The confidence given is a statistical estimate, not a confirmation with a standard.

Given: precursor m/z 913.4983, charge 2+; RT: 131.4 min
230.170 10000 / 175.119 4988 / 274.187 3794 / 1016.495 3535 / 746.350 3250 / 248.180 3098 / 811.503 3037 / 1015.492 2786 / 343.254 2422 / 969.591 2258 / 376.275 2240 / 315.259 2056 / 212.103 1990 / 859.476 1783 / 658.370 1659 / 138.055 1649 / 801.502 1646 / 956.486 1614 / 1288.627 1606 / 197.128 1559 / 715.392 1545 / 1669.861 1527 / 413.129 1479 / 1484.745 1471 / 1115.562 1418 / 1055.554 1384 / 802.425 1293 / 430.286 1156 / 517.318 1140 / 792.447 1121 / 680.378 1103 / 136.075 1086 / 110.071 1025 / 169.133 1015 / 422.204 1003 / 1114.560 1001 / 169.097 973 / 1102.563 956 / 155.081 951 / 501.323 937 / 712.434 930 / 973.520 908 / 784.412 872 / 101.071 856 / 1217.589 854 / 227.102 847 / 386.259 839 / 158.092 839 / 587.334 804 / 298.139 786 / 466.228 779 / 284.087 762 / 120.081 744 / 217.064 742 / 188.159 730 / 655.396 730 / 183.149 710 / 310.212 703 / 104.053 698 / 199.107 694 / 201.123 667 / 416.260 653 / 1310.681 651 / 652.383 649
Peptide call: (tmt)-LSSYYGDVPVIEVR [99%]
Calculated mass: 1824.9825 Da
Intensity explained: 42%
From protein: Putative pre-mRNA-splicing factor ATP-dependent RNA helicase DHX32 (Dhx32, Q8BZS9)
Precursor neutral mass: 1824.982 Da
Residues the ladder does not order: Y5-D7, P9-V10, I11-E12
Explained peaks:
  175.119 y1
  274.187 y2
  712.434 y6
  811.503 y7
  343.254 b1
  430.286 b2
  517.318 b3
  680.378 b4
  1015.492 b7
  1114.560 b8
  1310.681 b10
  158.092 y1-17
  315.259 a1
  652.383 a4
  310.212 internal PVI
  136.075 imm Y
  230.170 whole tag
  1016.495 b7 13C

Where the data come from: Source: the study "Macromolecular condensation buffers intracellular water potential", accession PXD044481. The biological source of the sample is Mus musculus. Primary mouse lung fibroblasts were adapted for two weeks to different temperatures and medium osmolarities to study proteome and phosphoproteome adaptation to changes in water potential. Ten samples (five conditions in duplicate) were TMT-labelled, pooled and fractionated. Recorded for this sample: material: primary lung fibroblasts; tmt channels: control, hypoosmotic, hyperosmotic, low temperature, high temperature (duplicates) mixed in one run. Proteins were subjected to digestion with trypsin. The instrument in this experiment was Q Exactive; ions were fragmented by HCD.